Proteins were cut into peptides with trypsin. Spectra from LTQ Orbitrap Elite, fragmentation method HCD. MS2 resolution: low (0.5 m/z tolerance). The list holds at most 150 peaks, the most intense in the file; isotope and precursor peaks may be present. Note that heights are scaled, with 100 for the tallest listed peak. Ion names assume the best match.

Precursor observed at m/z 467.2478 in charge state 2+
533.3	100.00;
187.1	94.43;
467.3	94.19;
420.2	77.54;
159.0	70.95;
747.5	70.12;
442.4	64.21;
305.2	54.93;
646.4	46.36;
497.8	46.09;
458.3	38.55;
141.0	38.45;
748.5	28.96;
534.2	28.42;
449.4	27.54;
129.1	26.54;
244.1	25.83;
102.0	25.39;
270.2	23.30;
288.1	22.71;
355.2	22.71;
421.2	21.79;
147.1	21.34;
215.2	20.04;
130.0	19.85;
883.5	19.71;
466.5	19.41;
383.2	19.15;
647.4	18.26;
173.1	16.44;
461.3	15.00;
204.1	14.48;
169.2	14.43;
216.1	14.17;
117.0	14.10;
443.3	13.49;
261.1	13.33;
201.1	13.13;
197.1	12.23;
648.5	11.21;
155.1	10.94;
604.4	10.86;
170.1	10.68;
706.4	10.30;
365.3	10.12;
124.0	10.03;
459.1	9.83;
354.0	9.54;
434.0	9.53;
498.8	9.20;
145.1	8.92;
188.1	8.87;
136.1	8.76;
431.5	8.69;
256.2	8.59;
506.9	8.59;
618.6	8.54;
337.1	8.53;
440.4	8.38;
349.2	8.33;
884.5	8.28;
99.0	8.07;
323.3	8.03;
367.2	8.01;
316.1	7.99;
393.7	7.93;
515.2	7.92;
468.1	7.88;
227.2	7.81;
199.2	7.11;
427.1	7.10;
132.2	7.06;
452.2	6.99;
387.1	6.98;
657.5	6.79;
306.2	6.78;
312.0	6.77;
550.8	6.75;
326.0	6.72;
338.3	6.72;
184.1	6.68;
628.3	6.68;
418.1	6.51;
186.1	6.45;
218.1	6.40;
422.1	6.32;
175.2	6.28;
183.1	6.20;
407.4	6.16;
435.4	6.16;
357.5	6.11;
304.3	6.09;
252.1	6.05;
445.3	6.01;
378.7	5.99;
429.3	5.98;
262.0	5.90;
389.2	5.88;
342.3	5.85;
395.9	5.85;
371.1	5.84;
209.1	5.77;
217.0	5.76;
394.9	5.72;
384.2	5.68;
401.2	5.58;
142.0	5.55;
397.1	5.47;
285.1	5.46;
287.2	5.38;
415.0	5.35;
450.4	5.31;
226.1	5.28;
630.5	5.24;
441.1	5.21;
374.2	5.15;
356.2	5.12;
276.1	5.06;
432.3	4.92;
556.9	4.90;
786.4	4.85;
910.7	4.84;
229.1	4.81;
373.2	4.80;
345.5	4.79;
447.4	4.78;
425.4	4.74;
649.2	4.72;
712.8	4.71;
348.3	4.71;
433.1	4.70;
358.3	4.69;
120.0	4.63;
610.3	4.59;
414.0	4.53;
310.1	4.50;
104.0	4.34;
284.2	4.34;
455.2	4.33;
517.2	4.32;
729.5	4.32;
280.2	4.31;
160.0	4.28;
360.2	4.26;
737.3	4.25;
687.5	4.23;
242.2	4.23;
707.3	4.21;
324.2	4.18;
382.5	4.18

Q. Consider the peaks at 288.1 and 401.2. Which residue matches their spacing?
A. Gap: 113.1 | Match: leucine or isoleucine (L/I) | Residue mass: 113.1

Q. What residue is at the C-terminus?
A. Lysine [K].

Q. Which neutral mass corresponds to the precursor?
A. Multiplying (m/z − 1.00728) by 2 gives a neutral mass of 932.481 Da.

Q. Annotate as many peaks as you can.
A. 147.1 y(1), 204.1 y(2), 305.2 y(3), 420.2 y(4), 533.3 y(5), 646.4 y(6), 747.5 y(7), 187.1 b(2), 288.1 b(3), 401.2 b(4), 129.1 y(1)-H2O, 287.2 y(3)-H2O, 515.2 y(5)-H2O, 383.2 b(4)-H2O, 159.0 a(2), 458.3 parent-H2O(2+), 384.2 b(4)-H2O isotope, 421.2 y(4) isotope, 534.2 y(5) isotope, 647.4 y(6) isotope, 748.5 y(7) isotope

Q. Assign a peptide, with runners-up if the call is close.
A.
#1 GETLIDTGK: confident